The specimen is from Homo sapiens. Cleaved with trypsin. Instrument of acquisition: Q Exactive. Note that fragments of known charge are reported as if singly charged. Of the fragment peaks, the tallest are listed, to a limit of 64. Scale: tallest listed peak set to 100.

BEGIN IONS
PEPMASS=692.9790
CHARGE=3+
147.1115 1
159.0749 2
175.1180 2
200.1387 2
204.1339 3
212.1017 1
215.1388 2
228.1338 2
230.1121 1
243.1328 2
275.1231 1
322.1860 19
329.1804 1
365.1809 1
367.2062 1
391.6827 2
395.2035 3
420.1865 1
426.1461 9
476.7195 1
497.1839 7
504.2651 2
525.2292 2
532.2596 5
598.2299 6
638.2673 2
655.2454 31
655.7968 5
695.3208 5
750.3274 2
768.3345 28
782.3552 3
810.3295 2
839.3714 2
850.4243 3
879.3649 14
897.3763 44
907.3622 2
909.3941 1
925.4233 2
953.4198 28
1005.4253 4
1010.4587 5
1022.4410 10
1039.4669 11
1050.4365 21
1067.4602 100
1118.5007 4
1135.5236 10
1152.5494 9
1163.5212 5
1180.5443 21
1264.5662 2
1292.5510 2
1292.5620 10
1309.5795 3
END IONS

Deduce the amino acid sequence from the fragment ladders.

Neutral mass 2075.915 Da (precursor m/z 692.9790, 3+).

Starting from water plus a proton (19.018), the y series reads from the C-terminus:
y1 147.1115: +128.0937 = K
y2 204.1339: +57.0224 = G
y3 426.1461: +222.0122 = C(+119.00)
y4 497.1839: +71.0378 = A
y5 598.2299: +101.0460 = T
y6 655.2454: +57.0155 = G
y7 768.3345: +113.0891 = L/I
y8 897.3763: +129.0418 = E
y9 1010.4587: +113.0824 = L/I
From the last y ion up to MH+: 1066.46 = an unassigned stretch

Beginning at a proton (1.007), read the b ions from the N-terminus:
b2 159.0749: +158.0676 = a gap that may be A + S, or G + T (this step gives no order)
b4 395.2035: +236.1286 = a gap that may be H + V (this step gives no order)
b5 532.2596: +137.0561 = H
b6 695.3208: +163.0612 = Y
b7 782.3552: +87.0344 = S
b8 839.3714: +57.0162 = G
b9 953.4198: +114.0484 = N
b10 1067.4602: +114.0404 = N
b11 1180.5443: +113.0841 = L/I
b12 1309.5795: +129.0352 = E

Result: [158.0676][236.1286]HYSGNNLELGTAC[Cysteinyl]GK, incomplete where a mass is shown. Each L may be isoleucine.

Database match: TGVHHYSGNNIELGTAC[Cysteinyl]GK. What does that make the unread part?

TG accounts for the 158.0676 gap (calc. 158.069).
VH accounts for the 236.1286 gap (calc. 236.127).
Peptide mass: 2075.915 Da (calculated).

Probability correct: 90%
Fragment annotation:
1067.4602	b10
897.3763	y8
655.2454	y6
768.3345	y7
953.4198	b9
1180.5443	b11
1050.4365	b10-NH3
879.3649	y8-H2O
1039.4669	a10
1292.5620	b12-NH3
1152.5494	a11
426.1461	y3
497.1839	y4
598.2299	y5
695.3208	b6
532.2596	b5
1010.4587	y9
1163.5212	b11-NH3
1309.5795	b12
395.2035	b4
204.1339	y2
782.3552	b7
839.3714	b8
215.1388	int(IE-CO)
228.1338	int(NI)
200.1387	int(NI-CO)
525.2292	b10-H2O^2+
243.1328	int(IE)
925.4233	a9
159.0749	b2
750.3274	y7-H2O
504.2651	a5
391.6827	b7^2+
420.1865	b8^2+
367.2062	a4
230.1121	int(GTA)
275.1231	int(HH)
147.1115	y1
212.1017	int(GTA-H2O)